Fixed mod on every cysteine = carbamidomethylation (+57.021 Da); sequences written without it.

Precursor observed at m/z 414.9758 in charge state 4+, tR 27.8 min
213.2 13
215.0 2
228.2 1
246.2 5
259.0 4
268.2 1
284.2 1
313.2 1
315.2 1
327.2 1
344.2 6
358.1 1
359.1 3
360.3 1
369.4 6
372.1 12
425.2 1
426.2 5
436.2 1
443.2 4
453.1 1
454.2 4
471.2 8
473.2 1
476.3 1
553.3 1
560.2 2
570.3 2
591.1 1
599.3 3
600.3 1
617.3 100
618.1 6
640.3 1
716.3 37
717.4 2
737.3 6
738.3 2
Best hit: IKDVSYTLPSKYDK
Conf.: 0.99
Molecular formula: C76H121N17O24; Monoisotopic mass: 1655.8770 Da; Error: -1.8 ppm; Matched intensity: 55%; Protein match: Uncharacterized lipoprotein YcdA (ycdA, O34538); Residues: 47-60; Species: Bacillus subtilis; Measured neutral mass: 1655.874 Da; Stretches of unproven order: I1-S5, Y6-L8, P9-K11, Y12-K14
Peak labels: 213.2 = y3++; 369.4 = y6++; 372.1 = y9+++; 617.3 = b11++; 737.3 = y6+; 738.3 = y6+ iso1

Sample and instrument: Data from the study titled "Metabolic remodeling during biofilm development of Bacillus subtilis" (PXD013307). Organism: Bacillus subtilis subsp. subtilis NCIB 3610 = ATCC 6051 = DSM 10. Conditions of this sample: strain: NCIB 3610; material: pellicle biofilm cells; time: 32 h. The proteins were cleaved with trypsin. Fragmentation technique: HCD. Fragment masses are of low resolution, good to about 0.5 m/z.